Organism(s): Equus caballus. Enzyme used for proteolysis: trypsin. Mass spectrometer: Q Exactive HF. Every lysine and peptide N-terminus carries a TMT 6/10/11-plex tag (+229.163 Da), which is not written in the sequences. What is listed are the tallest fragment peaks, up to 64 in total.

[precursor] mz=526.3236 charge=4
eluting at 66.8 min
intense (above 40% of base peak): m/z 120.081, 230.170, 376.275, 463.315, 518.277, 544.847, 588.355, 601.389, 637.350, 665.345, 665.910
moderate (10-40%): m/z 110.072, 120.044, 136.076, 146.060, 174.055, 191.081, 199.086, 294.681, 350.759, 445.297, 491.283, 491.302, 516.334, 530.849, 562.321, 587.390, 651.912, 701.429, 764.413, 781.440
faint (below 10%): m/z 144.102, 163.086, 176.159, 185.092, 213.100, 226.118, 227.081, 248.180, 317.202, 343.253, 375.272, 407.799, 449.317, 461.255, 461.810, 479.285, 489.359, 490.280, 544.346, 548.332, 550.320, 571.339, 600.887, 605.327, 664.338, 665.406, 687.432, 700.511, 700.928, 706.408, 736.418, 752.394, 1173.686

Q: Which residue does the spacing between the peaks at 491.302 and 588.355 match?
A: The residue mass of proline (P) is 97.053, which matches the gap of 97.053.

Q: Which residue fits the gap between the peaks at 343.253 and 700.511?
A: They sit 357.258 apart, and that matches lysine (K) with a TMT 6/10/11-plex tag (residue mass 357.258).

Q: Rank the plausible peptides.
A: LKPQYLEALPDK
Confidence: confident

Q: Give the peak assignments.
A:
ion	m/z
Y immonium	136.076
int. PQ	226.118
whole tag	230.170
y3++	294.681
b1+	343.253
b2++	350.759
y1+	376.275
b4++	463.315
y2+	491.302
b5++	544.847
y3+	588.355
b6++	601.389
b7++	665.910
b2+	700.511
p+++	701.429

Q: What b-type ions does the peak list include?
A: b1, b2, b4, b5, b6 and b7.